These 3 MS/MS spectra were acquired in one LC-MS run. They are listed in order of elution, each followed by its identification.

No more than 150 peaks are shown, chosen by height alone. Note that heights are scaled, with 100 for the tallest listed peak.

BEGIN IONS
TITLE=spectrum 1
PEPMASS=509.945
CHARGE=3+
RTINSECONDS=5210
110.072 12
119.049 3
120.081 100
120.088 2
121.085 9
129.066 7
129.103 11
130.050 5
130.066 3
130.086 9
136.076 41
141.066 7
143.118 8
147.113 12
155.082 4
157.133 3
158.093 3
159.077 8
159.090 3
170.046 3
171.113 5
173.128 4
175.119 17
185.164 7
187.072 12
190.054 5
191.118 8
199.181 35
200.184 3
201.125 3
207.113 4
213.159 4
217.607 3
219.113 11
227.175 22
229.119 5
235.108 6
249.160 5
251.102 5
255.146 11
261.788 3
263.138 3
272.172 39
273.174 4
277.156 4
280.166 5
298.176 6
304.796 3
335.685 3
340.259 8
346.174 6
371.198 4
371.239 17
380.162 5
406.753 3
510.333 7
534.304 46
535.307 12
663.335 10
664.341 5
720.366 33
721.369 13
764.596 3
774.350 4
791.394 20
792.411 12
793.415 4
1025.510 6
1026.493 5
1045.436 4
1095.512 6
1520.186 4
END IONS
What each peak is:
y_1 +R 175.119
y_2 +P 272.172
y_3 +V 371.239
y_4 +Y 534.304
y_5 +E 663.335
y_6 +G 720.366
y_7 +A 791.394
y_9 +SF 1025.510
b_2 +LL 227.175
b_3 +I 340.259
y_1-NH3 158.093
y_2-NH3 255.146
a_2 199.181
internal AG 129.066
internal GE-CO 159.077
internal GE 187.072
internal FA-CO 191.118
internal SF-CO 207.113
internal FA 219.113
internal SF 235.108
internal IY-CO 249.160
internal YS 251.102
internal YV 263.138
internal IY 277.156
Imm-F 120.081
Imm-Y 136.076
Imm-F M+1 121.085
a_2 M+1 200.184
y_2 M+1 273.174
y_4 M+1 535.307
y_5 M+1 664.341
y_6 M+1 721.369
Best match: LLIYSFAGEYVPR, probability 99%
Elemental formula: C74H110N16O19
Theoretical neutral mass: 1526.8133 Da
Bond coverage: 10 of 12

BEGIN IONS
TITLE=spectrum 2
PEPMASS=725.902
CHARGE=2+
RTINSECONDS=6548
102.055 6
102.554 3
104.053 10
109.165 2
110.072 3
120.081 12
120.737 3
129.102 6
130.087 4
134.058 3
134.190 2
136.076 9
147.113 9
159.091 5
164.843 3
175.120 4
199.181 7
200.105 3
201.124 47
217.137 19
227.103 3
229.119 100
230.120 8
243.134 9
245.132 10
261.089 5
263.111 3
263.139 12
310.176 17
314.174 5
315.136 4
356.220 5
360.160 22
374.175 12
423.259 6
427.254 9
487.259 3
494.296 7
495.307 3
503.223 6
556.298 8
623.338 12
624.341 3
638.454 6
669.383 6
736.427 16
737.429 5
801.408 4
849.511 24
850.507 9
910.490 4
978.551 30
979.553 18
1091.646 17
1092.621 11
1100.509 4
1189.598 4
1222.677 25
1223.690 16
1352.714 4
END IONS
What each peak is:
y_1 +K 147.113
y_2 +Y 310.176
y_3 +I 423.259
y_4 +A 494.296
y_5 +E 623.338
y_6 +I 736.427
y_7 +I 849.511
y_8 +E 978.551
y_9 +L 1091.646
y_10 +M 1222.677
b_2 +VE 229.119
b_3 +M 360.160
y_1-H2O 129.102
y_1-NH3 130.087
a_2 201.124
internal ML-CO 217.137
internal LE 243.134
internal ML 245.132
internal EM 261.089
internal IEA 314.174
internal LEI 356.220
internal EML 374.175
internal IIEA 427.254
internal MLEI 487.259
Imm-E 102.055
Imm-M 104.053
Imm-Y 136.076
b_2 M+1 230.120
y_5 M+1 624.341
y_6 M+1 737.429
y_7 M+1 850.507
y_8 M+1 979.553
y_10 M+1 1223.690
Best match: VEMLEIIEAIYK, probability 99%
Elemental formula: C67H111N13O20S
Theoretical neutral mass: 1449.7789 Da
Bond coverage: 10 of 11

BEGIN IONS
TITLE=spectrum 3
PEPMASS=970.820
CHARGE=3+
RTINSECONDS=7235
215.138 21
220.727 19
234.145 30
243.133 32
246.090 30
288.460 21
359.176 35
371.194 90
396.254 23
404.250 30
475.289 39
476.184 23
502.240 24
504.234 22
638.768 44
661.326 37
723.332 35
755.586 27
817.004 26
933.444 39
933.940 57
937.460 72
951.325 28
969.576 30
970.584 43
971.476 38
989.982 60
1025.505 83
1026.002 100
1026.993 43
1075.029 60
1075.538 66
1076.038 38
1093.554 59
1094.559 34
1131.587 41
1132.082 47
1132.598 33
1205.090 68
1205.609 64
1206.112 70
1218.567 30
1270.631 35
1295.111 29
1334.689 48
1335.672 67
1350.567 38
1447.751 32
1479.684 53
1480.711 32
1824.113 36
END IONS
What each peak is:
y_5 661.326
y_13 1479.684
y_17²⁺ 933.444
y_18²⁺ +L 989.982
y_19²⁺ +A 1025.505
y_20²⁺ +V 1075.029
y_21²⁺ +L 1131.587
y_22²⁺ +F 1205.090
y_23²⁺ +M 1270.631
b_2 +LE 243.133
b_3 +Q 371.194
b_4 +M 502.240
a_2 215.138
y_17²⁺ M+1 933.940
y_19²⁺ M+1 1026.002
y_20²⁺ M+1 1075.538
y_20²⁺ M+2 1076.038
y_21²⁺ M+1 1132.082
Best match: LEQMFLVALADTVATTSTELDENRDK, probability 90%
Elemental formula: C124H204N32O46S
Theoretical neutral mass: 2909.4328 Da
Bond coverage: 10 of 25

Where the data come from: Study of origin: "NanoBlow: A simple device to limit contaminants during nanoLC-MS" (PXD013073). Species sampled: Mus musculus. Sample details: material: brain tryptic digest; dose: 100 ng peptide injected. The sample was digested using trypsin. Instrument: Q Exactive (fragmentation by HCD).